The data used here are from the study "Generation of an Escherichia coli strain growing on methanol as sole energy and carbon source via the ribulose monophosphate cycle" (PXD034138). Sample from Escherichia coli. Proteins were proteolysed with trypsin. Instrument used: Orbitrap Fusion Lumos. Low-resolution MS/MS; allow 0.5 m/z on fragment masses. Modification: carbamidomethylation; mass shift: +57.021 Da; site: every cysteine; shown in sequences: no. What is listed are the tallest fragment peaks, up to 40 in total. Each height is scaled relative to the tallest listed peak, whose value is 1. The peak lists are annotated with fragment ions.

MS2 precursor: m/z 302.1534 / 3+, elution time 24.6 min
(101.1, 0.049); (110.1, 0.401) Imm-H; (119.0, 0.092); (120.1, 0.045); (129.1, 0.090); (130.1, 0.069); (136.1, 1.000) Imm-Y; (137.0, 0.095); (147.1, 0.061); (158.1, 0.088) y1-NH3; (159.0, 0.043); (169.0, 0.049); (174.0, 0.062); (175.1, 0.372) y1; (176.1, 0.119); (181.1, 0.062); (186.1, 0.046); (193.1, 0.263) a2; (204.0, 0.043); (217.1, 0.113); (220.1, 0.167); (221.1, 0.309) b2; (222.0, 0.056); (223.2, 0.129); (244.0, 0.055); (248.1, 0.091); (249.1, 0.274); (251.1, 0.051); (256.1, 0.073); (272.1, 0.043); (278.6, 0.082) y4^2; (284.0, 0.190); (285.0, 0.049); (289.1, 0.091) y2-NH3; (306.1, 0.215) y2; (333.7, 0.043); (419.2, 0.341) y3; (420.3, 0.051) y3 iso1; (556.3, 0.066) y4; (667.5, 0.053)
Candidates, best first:
* GYQHIMR (0.99)
Chemical formula: C39H61N13O10S
Theoretical neutral mass: 903.4385 Da
Mass error: -0.1 ppm
Matched intensity: 59%
Backbone bonds with an ion: 5 of 6
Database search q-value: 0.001
From protein: Leucine-specific-binding protein (livK, P04816)
Taxon: Escherichia coli